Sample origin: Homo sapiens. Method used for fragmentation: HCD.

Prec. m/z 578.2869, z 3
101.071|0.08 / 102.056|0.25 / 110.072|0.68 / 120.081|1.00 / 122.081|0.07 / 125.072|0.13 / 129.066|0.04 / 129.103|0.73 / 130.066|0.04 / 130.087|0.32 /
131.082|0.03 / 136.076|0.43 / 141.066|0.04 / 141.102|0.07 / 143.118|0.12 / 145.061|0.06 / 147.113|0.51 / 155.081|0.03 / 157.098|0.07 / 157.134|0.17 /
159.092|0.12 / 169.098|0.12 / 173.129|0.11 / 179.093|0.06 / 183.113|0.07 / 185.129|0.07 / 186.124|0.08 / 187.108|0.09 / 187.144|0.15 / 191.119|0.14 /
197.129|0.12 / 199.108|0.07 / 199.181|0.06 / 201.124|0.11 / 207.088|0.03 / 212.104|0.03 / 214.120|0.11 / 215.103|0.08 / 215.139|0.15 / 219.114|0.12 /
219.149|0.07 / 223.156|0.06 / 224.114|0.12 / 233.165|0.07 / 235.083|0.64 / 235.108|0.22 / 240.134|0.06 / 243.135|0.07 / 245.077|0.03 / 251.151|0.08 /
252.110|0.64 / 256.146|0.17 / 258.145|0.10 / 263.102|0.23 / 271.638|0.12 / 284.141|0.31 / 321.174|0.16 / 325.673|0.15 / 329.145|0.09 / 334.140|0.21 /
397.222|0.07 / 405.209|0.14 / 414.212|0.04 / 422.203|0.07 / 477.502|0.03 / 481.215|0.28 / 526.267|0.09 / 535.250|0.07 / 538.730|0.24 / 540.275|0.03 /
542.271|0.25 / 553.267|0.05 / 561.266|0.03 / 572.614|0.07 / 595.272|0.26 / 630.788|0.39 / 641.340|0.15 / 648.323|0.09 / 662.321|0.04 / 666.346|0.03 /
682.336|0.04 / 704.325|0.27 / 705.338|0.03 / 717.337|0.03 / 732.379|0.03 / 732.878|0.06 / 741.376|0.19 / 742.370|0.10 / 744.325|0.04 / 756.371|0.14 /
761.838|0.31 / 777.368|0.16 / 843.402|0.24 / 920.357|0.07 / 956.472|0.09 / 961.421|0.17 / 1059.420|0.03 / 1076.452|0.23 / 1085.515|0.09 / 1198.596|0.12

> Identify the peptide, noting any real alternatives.
NHPWLELSDVHRET (confidence 99%)

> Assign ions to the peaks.
110.07 -> Imm-H; 235.08 -> b2-NH3; 252.11 -> b2; 542.27 -> y4; 102.06 -> y1-H2O; 843.40 -> y7; 741.38 -> y12++; 777.37 -> b6; 321.17 -> y5++; 641.34 -> y5; 756.37 -> y6; 405.21 -> y3; 159.09 -> Imm-W; 1198.60 -> y10; 224.11 -> a2; 271.64 -> y4++; 1085.52 -> y9; 526.27 -> int PWLE; 648.32 -> b5; 956.47 -> y8; 397.22 -> int PWL; 535.25 -> b4; 572.61 -> prec-NH3+++; 422.20 -> y7++; 732.88 -> y12-H2O++ 13C; 732.38 -> y12-H2O++; 540.28 -> y13+++